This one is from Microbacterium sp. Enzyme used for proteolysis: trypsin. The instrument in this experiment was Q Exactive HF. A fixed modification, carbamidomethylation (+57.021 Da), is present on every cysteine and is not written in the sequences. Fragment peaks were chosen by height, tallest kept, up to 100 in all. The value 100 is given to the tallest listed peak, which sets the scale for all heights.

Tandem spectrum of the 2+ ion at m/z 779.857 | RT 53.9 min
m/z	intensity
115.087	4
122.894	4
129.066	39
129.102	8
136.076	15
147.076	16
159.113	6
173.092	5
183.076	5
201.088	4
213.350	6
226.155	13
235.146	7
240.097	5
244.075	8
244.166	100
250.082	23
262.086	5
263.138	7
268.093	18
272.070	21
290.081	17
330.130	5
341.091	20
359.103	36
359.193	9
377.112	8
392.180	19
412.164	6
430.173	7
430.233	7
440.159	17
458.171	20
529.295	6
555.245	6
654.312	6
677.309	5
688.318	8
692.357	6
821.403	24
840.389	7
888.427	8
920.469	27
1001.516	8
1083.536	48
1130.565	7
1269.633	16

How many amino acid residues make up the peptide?
13 residues.

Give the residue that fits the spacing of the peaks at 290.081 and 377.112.
Here the gap is 87.031, a match for serine (S) with its residue mass of 87.032.

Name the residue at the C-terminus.
Lysine, symbol K.

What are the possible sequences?
ECSVYVEYVADPK
Match probability: 99%

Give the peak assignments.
[(129.102, "y1-H2O"), (136.076, "Imm-Y"), (226.155, "y2-H2O"), (235.146, "internal VY-CO"), (244.166, "y2"), (262.086, "a2"), (263.138, "internal VY"), (272.070, "b2-H2O"), (290.081, "b2"), (359.103, "b3-H2O"), (359.193, "y3"), (377.112, "b3"), (392.180, "internal YVE"), (430.233, "y4"), (458.171, "b4-H2O"), (529.295, "y5"), (555.245, "internal YVEY"), (692.357, "y6"), (821.403, "y7"), (920.469, "y8"), (1083.536, "y9"), (1269.633, "y11")]

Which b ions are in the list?
b2 and b3.

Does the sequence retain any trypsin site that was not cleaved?
There are none.

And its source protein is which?
Pyruvate dehydrogenase [ubiquinone] (poxB, A0A4Y4B5I4, Microbacterium maritypicum), residues 122 to 134.